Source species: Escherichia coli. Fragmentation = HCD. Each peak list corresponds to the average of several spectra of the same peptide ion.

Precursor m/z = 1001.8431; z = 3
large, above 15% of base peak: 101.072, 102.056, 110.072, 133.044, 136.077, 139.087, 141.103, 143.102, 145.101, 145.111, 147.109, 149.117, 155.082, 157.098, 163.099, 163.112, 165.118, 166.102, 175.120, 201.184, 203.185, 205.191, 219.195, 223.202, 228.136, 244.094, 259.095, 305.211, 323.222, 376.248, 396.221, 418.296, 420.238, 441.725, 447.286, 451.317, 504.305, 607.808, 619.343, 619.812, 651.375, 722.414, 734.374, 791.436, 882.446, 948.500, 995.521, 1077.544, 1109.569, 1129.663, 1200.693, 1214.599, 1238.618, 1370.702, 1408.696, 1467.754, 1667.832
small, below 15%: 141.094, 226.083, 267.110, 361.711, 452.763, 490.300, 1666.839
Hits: {"[iTRAQ8plex]-AAGFAC[Carbamidomethyl]LNEVAQPGVHETLDELTTR": "99%"}
Monoisotopic mass: 3002.5074 Da; Matched intensity: 55%; Protein: Glutamate-1-semialdehyde 2,1-aminomutase (hemL, P23893); Protein positions: 306-330; Residues whose order the peaks leave open: G14-V15, T18-L19, L22-T24
Annotation: 175.120 = y1+ +R | 490.300 = y4+ +LTT | 619.343 = y5+ +E | 734.374 = y6+ +D | 948.500 = y8+ +TL | 1077.544 = y9+ +E | 1214.599 = y10+ +H | 607.808 = y10++ | 1370.702 = y12+ +GV | 1467.754 = y13+ +P | 1666.839 = y15+ +AQ | 376.248 = b1+ +[iTRAQ8plex]-A | 447.286 = b2+ +A | 504.305 = b3+ +G | 651.375 = b4+ +F | 722.414 = b5+ +A | 882.446 = b6+ +C[Carbamidomethyl] | 995.521 = b7+ +L | 1109.569 = b8+ +N | 1238.618 = b9+ +E | 1408.696 = b11+ +VA | 155.082 = internal PG | 157.098 = internal GV | 226.083 = internal NE-H2O | 228.136 = internal LN | 244.094 = internal NE | 267.110 = internal HE | 396.221 = internal VAQP | 101.072 = imm(Q) | 102.056 = imm(E) | 110.072 = imm(H) | 133.044 = imm(C(cam)) | 305.211 = whole tag | 1667.832 = y15+ isotope